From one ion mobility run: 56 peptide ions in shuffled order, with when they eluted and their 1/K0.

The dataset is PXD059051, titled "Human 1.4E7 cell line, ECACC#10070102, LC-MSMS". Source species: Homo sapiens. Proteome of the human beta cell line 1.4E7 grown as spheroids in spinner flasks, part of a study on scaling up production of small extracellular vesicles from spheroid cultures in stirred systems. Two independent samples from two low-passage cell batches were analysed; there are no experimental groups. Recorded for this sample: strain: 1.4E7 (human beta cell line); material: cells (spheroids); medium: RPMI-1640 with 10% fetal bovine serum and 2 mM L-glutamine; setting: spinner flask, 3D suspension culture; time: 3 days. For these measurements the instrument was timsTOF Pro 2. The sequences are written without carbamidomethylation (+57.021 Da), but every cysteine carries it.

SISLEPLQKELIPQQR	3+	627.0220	33.7	0.882
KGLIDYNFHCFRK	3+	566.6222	22.3	0.803
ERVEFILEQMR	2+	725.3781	32.5	0.978
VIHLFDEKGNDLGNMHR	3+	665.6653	23.0	0.903
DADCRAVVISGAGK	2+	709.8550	12.8	0.956
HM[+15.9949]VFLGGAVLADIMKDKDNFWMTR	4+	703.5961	41.9	0.939
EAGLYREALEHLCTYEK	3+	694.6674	32.1	0.899
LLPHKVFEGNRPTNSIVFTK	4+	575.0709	22.2	0.889
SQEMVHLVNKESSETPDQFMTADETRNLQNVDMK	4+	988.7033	29.5	1.092
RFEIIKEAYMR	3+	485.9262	23.2	0.793
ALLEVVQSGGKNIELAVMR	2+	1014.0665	36.9	1.232
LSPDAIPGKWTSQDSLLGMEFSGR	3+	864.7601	37.7	1.103
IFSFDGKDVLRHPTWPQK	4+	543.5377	30.2	0.849
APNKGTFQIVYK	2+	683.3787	19.8	0.966
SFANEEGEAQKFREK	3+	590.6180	13.9	0.827
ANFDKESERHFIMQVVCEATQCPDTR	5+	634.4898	36.3	0.886
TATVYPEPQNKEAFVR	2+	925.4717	18.6	1.164
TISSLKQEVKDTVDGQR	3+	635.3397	21.3	0.903
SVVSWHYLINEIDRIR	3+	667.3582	40.2	0.900
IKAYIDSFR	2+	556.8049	20.6	0.888
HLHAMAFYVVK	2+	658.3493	22.7	0.974
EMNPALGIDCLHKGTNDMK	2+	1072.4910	23.2	1.179
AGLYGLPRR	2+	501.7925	16.7	0.848
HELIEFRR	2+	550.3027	15.3	0.867
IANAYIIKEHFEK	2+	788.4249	21.4	1.052
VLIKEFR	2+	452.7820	16.7	0.823
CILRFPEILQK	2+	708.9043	34.4	1.009
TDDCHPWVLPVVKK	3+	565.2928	26.5	0.810
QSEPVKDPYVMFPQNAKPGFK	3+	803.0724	27.1	1.019
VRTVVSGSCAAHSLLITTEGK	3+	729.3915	23.0	0.942
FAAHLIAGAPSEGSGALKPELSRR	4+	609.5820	22.8	0.895
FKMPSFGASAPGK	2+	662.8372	26.7	0.942
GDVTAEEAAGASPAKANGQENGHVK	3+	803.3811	9.3	0.964
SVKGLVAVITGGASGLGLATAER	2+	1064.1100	40.2	1.220
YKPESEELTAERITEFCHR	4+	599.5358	23.7	0.851
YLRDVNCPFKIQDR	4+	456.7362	20.8	0.771
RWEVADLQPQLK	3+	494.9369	28.9	0.796
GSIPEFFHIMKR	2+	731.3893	31.9	1.025
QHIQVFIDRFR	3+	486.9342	26.2	0.776
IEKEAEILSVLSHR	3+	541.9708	31.6	0.819
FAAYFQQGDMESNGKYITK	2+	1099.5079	26.0	1.235
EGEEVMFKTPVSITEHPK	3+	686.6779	26.3	0.931
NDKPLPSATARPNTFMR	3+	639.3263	16.8	0.914
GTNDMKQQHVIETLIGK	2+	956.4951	26.7	1.132
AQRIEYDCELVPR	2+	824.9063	21.7	1.049
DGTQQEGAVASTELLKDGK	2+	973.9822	21.4	1.237
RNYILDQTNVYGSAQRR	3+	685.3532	19.3	0.920
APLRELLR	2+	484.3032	19.0	0.823
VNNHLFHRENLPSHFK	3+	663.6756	14.2	0.879
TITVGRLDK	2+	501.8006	12.9	0.820
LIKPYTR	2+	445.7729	9.1	0.796
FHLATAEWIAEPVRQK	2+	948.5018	30.0	1.181
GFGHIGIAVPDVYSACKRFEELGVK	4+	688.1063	35.6	0.950
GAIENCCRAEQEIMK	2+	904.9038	17.2	1.115
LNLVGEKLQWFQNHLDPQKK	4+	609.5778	34.7	0.809
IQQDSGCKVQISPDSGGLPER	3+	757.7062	18.7	0.873